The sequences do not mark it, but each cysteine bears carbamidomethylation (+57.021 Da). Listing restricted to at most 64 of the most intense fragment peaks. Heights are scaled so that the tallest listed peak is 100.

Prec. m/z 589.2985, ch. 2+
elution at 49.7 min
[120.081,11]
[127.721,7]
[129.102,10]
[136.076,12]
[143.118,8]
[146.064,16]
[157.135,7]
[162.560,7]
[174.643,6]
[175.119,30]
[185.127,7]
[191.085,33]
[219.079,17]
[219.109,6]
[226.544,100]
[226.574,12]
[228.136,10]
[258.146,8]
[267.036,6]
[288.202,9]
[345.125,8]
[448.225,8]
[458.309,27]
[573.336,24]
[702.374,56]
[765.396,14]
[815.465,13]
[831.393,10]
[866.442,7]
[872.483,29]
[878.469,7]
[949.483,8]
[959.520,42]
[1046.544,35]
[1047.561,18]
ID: MSSGIEDAVLR
Conf.: 99%
Mods: none | Molecular formula: C48H84N14O18S | Precursor error: +1.3 ppm | Bond coverage: 9 of 10 | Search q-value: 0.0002 | Measured neutral mass: 1176.582 Da | Residues the ladder does not order: A8-V9
Peak annotations: y6+ (702.374); y9+ (959.520); y10+ (1046.544); a2+ (191.085); y1+ (175.119); y8+ (872.483); y4+ (458.309); y5+ (573.336); b2+ (219.079); y7+ (815.465); y2+ (288.202); internal-SGI (258.146); b4-H2O+ (345.125)

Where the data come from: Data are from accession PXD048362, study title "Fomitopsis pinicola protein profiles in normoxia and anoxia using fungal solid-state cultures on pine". Sample species: Fomitopsis pinicola. The peptides come from proteins digested with trypsin. Note that the instrument was Orbitrap Exploris 480.